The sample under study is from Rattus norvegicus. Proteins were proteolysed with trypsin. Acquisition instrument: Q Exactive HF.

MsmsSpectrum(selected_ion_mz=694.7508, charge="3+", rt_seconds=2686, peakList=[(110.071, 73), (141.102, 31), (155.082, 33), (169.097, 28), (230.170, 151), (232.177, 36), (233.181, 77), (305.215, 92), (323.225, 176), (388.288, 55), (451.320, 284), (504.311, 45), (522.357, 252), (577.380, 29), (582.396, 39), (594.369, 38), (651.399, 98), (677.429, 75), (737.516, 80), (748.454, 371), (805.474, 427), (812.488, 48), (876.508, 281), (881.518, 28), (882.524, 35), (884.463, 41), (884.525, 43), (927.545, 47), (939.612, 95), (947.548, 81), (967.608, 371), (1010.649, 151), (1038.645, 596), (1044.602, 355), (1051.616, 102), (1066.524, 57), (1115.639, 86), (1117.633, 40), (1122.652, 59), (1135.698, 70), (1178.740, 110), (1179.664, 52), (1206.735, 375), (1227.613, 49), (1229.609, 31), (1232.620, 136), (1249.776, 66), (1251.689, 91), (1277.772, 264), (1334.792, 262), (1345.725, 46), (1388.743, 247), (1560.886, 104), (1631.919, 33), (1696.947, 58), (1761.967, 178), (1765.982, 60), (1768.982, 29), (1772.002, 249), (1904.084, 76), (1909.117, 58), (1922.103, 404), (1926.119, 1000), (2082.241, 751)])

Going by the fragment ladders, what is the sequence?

With a charge of 3+, the precursor at m/z 694.7508 amounts to 2081.231 Da as a neutral molecule.

Reading from the C-terminal end, the y series starts at water plus a proton (19.018):
y1 451.320: +432.302 = K(+304.21)
y2 522.357: +71.037 = A
y3 651.399: +129.042 = E
y4 748.454: +97.055 = P
y5 805.474: +57.020 = G
y6 876.508: +71.034 = A
y7 947.548: +71.040 = A
y8 1044.602: +97.054 = P
y9 1115.639: +71.037 = A
y11 1345.725: +230.086 = possibly E + T (order not shown)
How far from the last y ion to MH+? 736.51 = K(+304.21) with the terminal +304.21

b ladder as read from the N-terminus, with a proton (1.007) as the base:
b1 737.516: +736.509 = K(+304.21) with the terminal +304.21
b3 967.608: +230.092 = possibly E + T, or M + V (order not shown)
b4 1038.645: +71.037 = A
b5 1135.698: +97.053 = P
b6 1206.735: +71.037 = A
b7 1277.772: +71.037 = A
b8 1334.792: +57.020 = G
b10 1560.886: +226.094 = possibly E + P (order not shown)
b11 1631.919: +71.033 = A
Mass difference, last b ion to MH+ minus H2O: 432.31 = K(+304.21)

These singly charged ions give only part of the sequence: [+304.2071]-K[+304.2071][230.092]APAAGPEAK[+304.2071].

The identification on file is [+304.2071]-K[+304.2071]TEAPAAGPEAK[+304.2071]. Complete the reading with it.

230.092: TE, 230.090 by calculation
Calculated mass 2081.230 Da; observed 2081.231 Da.

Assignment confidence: 0.99
Assigned peaks:
451.32,y1
522.36,y2
651.40,y3
748.45,y4
805.47,y5
876.51,y6
947.55,y7
1044.60,y8
1115.64,y9
1345.73,y11
737.52,b1
967.61,b3
1038.65,b4
1135.70,b5
1206.74,b6
1277.77,b7
1334.79,b8
1560.89,b10
1631.92,b11
939.61,a3
1010.65,a4
1178.74,a6
1249.78,a7
2082.24,parent
141.10,internal AP-CO
155.08,internal GP
169.10,internal AP
305.22,intact tag